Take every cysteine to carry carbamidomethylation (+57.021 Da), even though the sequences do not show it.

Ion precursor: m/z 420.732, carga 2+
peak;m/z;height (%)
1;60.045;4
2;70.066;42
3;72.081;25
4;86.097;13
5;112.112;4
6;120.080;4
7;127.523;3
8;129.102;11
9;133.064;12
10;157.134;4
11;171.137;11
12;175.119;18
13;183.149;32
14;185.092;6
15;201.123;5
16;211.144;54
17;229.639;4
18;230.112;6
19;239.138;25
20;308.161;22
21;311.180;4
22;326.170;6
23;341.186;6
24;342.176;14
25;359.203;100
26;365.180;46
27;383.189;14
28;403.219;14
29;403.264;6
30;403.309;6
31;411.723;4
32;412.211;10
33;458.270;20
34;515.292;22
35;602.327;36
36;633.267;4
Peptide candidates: {"[+27.9949]-LPSGPSVR": "90%"}
Calculated monoisotopic mass: 839.4501 Da
Intensity explained: 59%
Backbone bonds with an ion: 4 of 7
Organism: Homo sapiens
Order not shown by the fragments: L1-P2, P5-V7
Ions assigned: a2 = 211.144; b4-H2O = 365.180; immonium P = 70.066; y6 = 602.327; immonium V = 72.081; b2 = 239.138; b3-H2O = 308.161; y5 = 515.292; y4 = 458.270; y1 = 175.119; b4 = 383.189; immonium L/I = 86.097; PS internal = 185.092; y7-H2O²⁺ = 341.186; b3 = 326.170; y4²⁺ = 229.639; immonium S = 60.045; precursor-H2O²⁺ = 411.723

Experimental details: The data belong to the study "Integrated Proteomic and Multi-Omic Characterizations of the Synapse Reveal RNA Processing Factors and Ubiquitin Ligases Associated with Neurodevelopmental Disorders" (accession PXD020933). The study covers Homo sapiens and Mus musculus. The sample: material: cortex; genotype: wild type; treatment: control IgG immunoprecipitation; time: adult; extract: immunoprecipitate. Digest: trypsin. The instrument was Q Exactive, and the fragmentation method was HCD.